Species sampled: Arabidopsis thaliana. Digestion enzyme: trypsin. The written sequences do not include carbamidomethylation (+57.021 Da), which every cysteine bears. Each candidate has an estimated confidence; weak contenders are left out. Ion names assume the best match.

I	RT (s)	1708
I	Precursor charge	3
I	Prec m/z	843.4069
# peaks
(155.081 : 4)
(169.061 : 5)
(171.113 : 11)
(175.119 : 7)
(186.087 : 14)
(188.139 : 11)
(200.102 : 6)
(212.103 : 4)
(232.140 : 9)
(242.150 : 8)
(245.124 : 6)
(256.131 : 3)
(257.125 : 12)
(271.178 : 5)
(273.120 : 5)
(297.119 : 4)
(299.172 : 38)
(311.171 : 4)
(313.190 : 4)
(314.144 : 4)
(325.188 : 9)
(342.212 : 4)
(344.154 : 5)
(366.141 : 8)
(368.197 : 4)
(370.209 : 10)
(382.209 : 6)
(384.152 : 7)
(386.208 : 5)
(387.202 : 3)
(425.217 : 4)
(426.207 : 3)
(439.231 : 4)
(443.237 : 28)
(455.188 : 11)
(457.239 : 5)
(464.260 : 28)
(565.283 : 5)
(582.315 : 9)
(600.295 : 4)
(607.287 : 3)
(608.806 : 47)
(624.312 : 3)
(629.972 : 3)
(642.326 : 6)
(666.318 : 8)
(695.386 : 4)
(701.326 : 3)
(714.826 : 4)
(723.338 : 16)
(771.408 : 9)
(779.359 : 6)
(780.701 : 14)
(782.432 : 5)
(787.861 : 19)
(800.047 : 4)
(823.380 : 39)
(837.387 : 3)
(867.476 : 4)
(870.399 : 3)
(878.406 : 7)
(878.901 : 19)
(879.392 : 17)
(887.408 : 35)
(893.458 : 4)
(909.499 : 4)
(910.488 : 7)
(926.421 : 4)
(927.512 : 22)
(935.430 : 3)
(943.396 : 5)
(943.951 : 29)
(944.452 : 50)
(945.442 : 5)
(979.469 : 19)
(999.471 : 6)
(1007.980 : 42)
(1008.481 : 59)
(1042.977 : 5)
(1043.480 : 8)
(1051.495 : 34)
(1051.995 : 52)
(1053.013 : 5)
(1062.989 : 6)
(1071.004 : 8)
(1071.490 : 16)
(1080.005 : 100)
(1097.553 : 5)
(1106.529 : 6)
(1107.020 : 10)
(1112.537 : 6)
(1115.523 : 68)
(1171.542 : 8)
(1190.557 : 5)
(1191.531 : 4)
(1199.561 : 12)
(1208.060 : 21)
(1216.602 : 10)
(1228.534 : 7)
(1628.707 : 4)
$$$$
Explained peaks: b2 (171.11), y1 (175.12), internal-GQ (186.09), internal-QA (200.10), internal-PN (212.10), y2 (232.14), internal-LQ (242.15), internal-GQA (257.13), a3 (271.18), internal-AGSG (273.12), b3 (299.17), internal-GQAG (314.14), a4 (342.21), internal-QAGS (344.15), b4 (370.21), y4-NH3 (426.21), y4 (443.24), y8^2 (464.26), y10^2 (565.28), y5-NH3 (582.32), y11-NH3^2 (600.30), y11^2 (608.81), b8-H2O (624.31), b8 (642.33), y12^2 (666.32), y13-NH3^2 (714.83), y13^2 (723.34), y7-NH3 (782.43), y14^2 (787.86), y15^2 (823.38), y16-H2O^2 (878.41), y16-NH3^2 (878.90), y16^2 (887.41), y8-H2O (909.50), y8-NH3 (910.49), y8 (927.51), y17-NH3^2 (935.43), y17^2 (943.95), y17^2 13C (944.45), y18^2 (979.47), y19-NH3^2 (999.47), y19^2 (1007.98), y19^2 13C (1008.48), y20-NH3^2 (1042.98), y20-NH3^2 13C (1043.48), y20^2 (1051.50), y20^2 13C (1052.00), y21-H2O^2 (1071.00), y21-NH3^2 (1071.49), y21^2 (1080.01), y22-H2O^2 (1106.53), y22-NH3^2 (1107.02), y10-NH3 (1112.54), y22^2 (1115.52), y24^2 (1208.06), y11 (1216.60)
Rank 1: IGQAGSGALQAENDSSDQSIRPNGR
Estimated probability: 99%
Mods: none
Elemental formula: C100H166N36O41
Intensity explained: 80%
Backbone bonds with an ion: 19 of 24
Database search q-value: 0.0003
Protein match: Transcription initiation factor TFIID subunit 5 (AXX17_At5g25010, A0A178UKM4)
Taxon: Arabidopsis thaliana
Neutral mass: 2527.199 Da
Order not fixed by the main ion series: S16-D17, Q18-R21, P22-N23